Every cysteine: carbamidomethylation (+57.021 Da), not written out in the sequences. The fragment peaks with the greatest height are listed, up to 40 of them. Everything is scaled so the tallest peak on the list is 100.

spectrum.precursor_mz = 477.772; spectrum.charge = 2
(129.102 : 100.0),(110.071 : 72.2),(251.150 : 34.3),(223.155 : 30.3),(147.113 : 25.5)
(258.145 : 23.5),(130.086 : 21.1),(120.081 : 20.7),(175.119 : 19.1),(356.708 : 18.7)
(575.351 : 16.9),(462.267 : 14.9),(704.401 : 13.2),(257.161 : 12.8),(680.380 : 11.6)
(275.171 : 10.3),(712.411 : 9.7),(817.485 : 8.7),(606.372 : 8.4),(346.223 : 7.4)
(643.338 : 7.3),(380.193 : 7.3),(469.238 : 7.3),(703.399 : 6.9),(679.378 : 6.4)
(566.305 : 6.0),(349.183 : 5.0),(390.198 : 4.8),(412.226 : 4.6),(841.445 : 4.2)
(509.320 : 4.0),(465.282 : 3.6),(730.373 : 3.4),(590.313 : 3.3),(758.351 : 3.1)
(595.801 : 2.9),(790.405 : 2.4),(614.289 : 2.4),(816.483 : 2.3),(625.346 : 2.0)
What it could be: {"IEHLISSR": "near certain, 98%"}
Share of listed intensity explained: 30%; Protein's organism: Homo sapiens; Neutral mass: 953.529 Da
Matched peaks: 175.119: y(1) | 349.183: y(3) | 462.267: y(4) | 575.351: y(5) | 712.411: y(6) | 356.708: y(6)++ | 841.445: y(7) | 380.193: b(3) | 412.226: y(7)-H2O++ | 110.071: immonium H

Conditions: The sample was taken from Homo sapiens. The study asks how cells balance plasma membrane budding and late endosome fusion in extracellular vesicle release, following up a CRISPRa screen that identified MARCKSL1 as a regulator of CD63 surface display. These runs are gel bands from TurboID proximity biotinylation pull-downs used to find MARCKSL1 interaction partners in human cells. Peptides were generated by digestion with trypsin. The experiment used HCD for fragmentation.